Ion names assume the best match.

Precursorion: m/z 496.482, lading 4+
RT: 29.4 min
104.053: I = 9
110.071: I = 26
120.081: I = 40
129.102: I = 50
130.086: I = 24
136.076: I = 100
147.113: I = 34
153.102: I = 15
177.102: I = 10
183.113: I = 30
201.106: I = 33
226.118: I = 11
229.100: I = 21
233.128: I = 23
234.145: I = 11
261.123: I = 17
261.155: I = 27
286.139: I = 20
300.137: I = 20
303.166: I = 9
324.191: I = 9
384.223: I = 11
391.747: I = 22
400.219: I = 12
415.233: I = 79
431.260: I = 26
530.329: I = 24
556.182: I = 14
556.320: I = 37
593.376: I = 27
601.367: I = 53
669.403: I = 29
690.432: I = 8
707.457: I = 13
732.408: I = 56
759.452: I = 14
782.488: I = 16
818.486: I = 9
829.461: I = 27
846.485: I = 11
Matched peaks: {"immonium H": 110.071, "immonium F": 120.081, "y1-H2O": 129.102, "y1-NH3": 130.086, "y1": 147.113, "b4": 556.182}
Leading candidate: HC(pam)DEVGFNAEEAHNIVK
Conf.: outside chance
Other candidates: KC(cam)NGFRC(cam)PNGTC(cam)IPSSK [outside chance]
Another sequence also explains some of the peaks.

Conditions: Species: Homo sapiens. Digestion was done with trypsin. Spectra were acquired by HCD fragmentation; the instrument was LTQ Orbitrap Velos.